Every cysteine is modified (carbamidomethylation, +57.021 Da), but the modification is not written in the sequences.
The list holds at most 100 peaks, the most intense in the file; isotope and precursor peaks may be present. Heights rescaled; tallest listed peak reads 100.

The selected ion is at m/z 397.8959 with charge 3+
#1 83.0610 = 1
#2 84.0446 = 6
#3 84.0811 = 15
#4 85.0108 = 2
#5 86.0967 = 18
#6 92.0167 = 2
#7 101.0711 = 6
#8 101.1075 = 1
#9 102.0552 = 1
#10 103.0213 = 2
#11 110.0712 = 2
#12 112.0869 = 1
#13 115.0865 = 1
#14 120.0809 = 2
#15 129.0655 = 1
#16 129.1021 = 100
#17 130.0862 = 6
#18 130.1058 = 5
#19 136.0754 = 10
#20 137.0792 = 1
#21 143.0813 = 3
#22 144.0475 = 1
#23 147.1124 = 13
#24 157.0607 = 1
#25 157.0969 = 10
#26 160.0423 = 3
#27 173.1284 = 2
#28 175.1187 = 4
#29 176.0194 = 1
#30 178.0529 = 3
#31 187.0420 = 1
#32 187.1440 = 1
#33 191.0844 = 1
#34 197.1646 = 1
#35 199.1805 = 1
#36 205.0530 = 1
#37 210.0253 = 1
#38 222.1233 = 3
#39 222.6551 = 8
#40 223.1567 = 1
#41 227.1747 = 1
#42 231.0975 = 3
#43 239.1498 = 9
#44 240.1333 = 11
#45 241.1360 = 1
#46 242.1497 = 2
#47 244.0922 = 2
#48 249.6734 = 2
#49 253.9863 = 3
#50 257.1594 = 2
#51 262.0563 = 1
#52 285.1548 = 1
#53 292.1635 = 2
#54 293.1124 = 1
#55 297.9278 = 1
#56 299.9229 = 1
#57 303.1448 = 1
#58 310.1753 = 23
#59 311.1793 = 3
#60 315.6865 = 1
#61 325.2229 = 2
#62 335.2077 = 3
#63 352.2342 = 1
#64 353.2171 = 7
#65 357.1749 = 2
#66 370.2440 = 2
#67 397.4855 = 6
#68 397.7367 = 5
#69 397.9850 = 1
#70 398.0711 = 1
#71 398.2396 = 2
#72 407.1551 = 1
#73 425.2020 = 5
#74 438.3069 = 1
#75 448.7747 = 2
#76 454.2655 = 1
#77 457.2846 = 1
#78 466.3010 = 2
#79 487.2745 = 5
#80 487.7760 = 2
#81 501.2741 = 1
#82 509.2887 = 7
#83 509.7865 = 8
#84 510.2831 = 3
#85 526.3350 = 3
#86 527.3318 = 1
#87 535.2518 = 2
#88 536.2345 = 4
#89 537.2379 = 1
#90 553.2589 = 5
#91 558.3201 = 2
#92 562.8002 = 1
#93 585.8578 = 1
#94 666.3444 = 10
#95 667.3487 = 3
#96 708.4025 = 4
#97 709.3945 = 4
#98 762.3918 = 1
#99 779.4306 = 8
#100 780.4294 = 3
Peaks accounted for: 84.0446 Q-NH3 immonium; 84.0811 K-NH3 immonium; 86.0967 L/I immonium; 101.0711 Q immonium; 101.1075 K immonium; 129.1021 a2+; 130.0862 y1-NH3+; 130.1058 a2+ M+1; 136.0754 Y immonium; 137.0792 Y immonium M+1; 147.1124 y1+; 157.0969 b2+; 199.1805 IL-CO internal; 227.1747 IL internal; 242.1497 LQ internal; 244.0922 QD internal; 257.1594 a3+; 285.1548 b3+; 292.1635 y2-H2O+; 310.1753 y2+; 311.1793 y2+ M+1; 357.1749 LQD internal; 370.2440 QKI internal; 407.1551 QDY internal; 425.2020 y3+; 454.2655 y7++; 509.2887 y8-H2O++; 509.7865 y8-H2O++ M+1; 526.3350 b5+; 535.2518 y4-H2O+; 536.2345 y4-NH3+; 537.2379 y4-NH3+ M+1; 553.2589 y4+; 666.3444 y5+; 667.3487 y5+ M+1; 779.4306 y6+; 780.4294 y6+ M+1
Sequences that fit: {"GVQKILQDYK": 0.99}
Modified residues: none; Calculated mass: 1190.6659 Da; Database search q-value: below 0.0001; Observed mass: 1190.666 Da; Order taken from the database: G1-V2

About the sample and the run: Species listed for the study: Homo sapiens and Mus musculus. The enzyme used for digestion was trypsin. The mass spectrometer used for acquisition was Q Exactive.